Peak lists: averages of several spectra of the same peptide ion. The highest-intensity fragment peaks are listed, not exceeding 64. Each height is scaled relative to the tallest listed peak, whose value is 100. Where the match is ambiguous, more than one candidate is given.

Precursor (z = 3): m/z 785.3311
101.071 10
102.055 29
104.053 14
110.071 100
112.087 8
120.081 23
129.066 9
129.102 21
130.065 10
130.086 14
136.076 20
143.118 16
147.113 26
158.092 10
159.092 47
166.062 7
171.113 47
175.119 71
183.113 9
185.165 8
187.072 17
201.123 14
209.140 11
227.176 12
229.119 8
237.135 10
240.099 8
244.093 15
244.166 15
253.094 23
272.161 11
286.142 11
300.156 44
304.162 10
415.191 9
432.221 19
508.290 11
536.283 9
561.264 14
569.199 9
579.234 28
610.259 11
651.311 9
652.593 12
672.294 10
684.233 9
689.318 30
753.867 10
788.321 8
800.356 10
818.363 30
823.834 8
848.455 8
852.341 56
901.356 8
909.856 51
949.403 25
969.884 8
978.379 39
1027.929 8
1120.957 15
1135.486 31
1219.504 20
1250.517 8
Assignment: IGEVHDGAATMDWMEQEQER plus a sodium ion in place of a proton (+21.982 Da), site not determined, high
Organism: Escherichia coli
Ion assignments:
mz,ion
110.071,immonium H
175.119,y1
852.341,y14++
909.856,y15++
171.113,b2
159.092,immonium W
300.156,b3
978.379,y16++
1135.486,y8
689.318,y5
818.363,y6
102.055,immonium E
949.403,y7
253.094,internal HD
1219.504,b12
432.221,y3
187.072,internal GE
143.118,a2
244.093,internal DGA
1120.957,y19++
561.264,y4
201.123,internal EV-CO
104.053,immonium M
610.259,b12++
286.142,internal GEV
508.290,a5
209.140,internal VH-CO
272.161,a3
101.071,immonium Q
237.135,internal VH
800.356,y6-H2O
304.162,y2
672.294,y5-NH3
158.092,y1-NH3
415.191,y3-NH3
129.066,internal GA
651.311,b6
536.283,b5
229.119,internal EV
823.834,y13++
112.087,immonium R-NH3
1027.929,y17++
788.321,y12++

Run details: The biological material was derived from Escherichia coli. The spectra were recorded with HCD fragmentation.